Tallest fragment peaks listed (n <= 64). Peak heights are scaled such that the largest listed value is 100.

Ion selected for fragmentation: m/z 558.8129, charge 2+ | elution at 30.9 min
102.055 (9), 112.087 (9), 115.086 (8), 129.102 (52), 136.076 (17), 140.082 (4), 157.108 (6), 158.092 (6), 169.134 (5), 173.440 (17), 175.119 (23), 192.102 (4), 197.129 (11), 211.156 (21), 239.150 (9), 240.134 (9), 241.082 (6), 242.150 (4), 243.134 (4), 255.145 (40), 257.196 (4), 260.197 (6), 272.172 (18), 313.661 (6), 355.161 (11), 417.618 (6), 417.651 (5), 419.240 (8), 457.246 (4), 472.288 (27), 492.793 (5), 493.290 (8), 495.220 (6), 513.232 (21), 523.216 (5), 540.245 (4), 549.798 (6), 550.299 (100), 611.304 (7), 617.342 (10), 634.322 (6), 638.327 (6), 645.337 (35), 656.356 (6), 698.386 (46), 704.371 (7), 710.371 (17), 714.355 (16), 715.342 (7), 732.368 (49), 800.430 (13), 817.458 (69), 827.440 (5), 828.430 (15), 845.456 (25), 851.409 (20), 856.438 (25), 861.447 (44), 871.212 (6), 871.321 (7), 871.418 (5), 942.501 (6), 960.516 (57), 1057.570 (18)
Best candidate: RVYPESIPR
Certainty: 0.99
Next best: none close
Molecular formula: C50H81N15O14 | Theoretical neutral mass: 1115.6087 Da | Precursor mass error: +2.2 ppm | From protein: RPA-related protein RADX (RADX, Q6NSI4) | Location: 700-708 | Measured neutral mass: 1115.611 Da | Order taken from the database: P4-E5
Annotated peaks:
  175.119 y1+
  272.172 y2+
  472.288 y4+
  698.386 y6+
  861.447 y7+
  960.516 y8+
  419.240 b3+
  645.337 b5+
  732.368 b6+
  845.456 b7+
  942.501 b8+
  157.108 y1-H2O+
  158.092 y1-NH3+
  255.145 y2-NH3+
  239.150 b2-NH3+
  714.355 b6-H2O+
  715.342 b6-NH3+
  827.440 b7-H2O+
  828.430 b7-NH3+
  617.342 a5+
  704.371 a6+
  817.458 a7+
  550.299 precursor-NH3++
  102.055 imm E
  112.087 imm R-NH3
  136.076 imm Y

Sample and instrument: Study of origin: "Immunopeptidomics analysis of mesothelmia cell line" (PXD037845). The sample is from Homo sapiens. HLA class I immunopeptidome of a patient-derived epithelioid mesothelioma cell line, explored to find candidate tumor antigens (cancer testis antigens, endogenous retrovirus-derived and modified peptides) for vaccines. HLA-I peptides were immunoprecipitated from one cell line and fractionated into 10 pooled RP-HPLC fractions, each analysed by LC-MS/MS. Take into account that no protease digestion was applied to these peptides. Mass spectrometer: Orbitrap Fusion.